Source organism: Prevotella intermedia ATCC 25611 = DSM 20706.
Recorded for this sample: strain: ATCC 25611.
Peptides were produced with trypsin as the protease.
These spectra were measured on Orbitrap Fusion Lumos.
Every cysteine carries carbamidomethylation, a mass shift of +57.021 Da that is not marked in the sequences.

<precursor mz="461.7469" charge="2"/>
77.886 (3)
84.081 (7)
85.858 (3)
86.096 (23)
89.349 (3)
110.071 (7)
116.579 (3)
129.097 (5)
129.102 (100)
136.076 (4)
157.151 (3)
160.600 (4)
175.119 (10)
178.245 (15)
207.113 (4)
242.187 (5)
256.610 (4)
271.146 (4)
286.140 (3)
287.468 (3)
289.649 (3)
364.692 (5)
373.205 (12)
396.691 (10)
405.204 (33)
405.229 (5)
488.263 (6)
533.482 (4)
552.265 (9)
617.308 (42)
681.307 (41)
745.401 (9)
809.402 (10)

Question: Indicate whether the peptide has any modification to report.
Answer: Yes, record oxidation on M4.

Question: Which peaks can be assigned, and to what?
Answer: 84.081 is imm K-NH3, 86.096 is imm L/I, 175.119 is y1, 242.187 is b2, 373.205 is y6-CH4SO 2+, 396.691 is y6-NH3 2+, 405.204 is y6 2+, 405.229 is y3, 488.263 is y4-CH4SO, 552.265 is y4, 617.308 is y5-CH4SO, 681.307 is y5, 745.401 is y6-CH4SO, 809.402 is y6

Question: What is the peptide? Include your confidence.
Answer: IKEM[Oxidation]VMR
Estimated probability: 0.95
Close rivals: none

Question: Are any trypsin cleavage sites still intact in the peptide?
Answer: The chain stayed uncut after K2, which makes 1.

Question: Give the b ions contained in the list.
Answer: b2.